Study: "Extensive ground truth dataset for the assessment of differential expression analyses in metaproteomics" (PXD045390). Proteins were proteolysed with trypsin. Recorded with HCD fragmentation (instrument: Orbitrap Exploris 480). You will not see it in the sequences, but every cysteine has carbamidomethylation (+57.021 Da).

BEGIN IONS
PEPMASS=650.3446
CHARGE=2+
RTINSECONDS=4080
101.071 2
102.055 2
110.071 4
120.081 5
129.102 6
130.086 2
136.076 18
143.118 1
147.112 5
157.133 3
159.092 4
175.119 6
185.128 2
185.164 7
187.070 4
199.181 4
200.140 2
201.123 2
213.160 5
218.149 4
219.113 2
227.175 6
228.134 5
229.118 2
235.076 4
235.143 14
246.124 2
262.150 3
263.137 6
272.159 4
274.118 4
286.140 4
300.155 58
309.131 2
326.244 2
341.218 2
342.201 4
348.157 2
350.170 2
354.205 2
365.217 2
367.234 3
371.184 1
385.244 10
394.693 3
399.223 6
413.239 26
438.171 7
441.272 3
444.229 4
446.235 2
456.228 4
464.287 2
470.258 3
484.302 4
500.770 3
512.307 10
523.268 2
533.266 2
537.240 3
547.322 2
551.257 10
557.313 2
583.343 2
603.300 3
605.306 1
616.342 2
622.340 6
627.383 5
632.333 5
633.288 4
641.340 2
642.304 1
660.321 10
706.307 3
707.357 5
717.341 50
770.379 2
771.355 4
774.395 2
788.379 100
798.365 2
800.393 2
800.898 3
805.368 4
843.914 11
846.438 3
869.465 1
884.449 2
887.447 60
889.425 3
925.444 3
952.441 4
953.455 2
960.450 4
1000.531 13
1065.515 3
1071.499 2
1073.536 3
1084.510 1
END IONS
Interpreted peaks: y1 +R at 175.119 | y2 +S at 262.150 | y4 +GH at 456.228 | y5 +F at 603.300 | y6 +G at 660.321 | y7 +G at 717.341 | y8 +A at 788.379 | y8^2 at 394.693 | y9 +V at 887.447 | y9^2 at 444.229 | y10 +L at 1000.531 | y10^2 at 500.770 | y11^2 +L at 557.313 | b2 +AD at 187.070 | b3 +L at 300.155 | b4 +L at 413.239 | b5 +V at 512.307 | b6 +A at 583.343 | y6-H2O at 642.304 | y7-H2O^2 at 350.170 | y8-NH3 at 771.355 | a3 at 272.159 | a4 at 385.244 | precursor-H2O^2 at 641.340 | int(LV-CO) at 185.164 | int(LL-CO) at 199.181 | int(DL-CO) at 201.123 | int(LV) at 213.160 | int(LL) at 227.175 | int(VAG) at 228.134 | int(DL) at 229.118 | int(LLV) at 326.244 | int(LVAG) at 341.218 | int(DLL) at 342.201 | int(DLLV) at 441.272 | imm(H) at 110.071 | imm(F) at 120.081
First choice: ADLLVAGGFGHSR
P(correct): 0.99
Next best: none in contention
Share of listed intensity explained: 65%
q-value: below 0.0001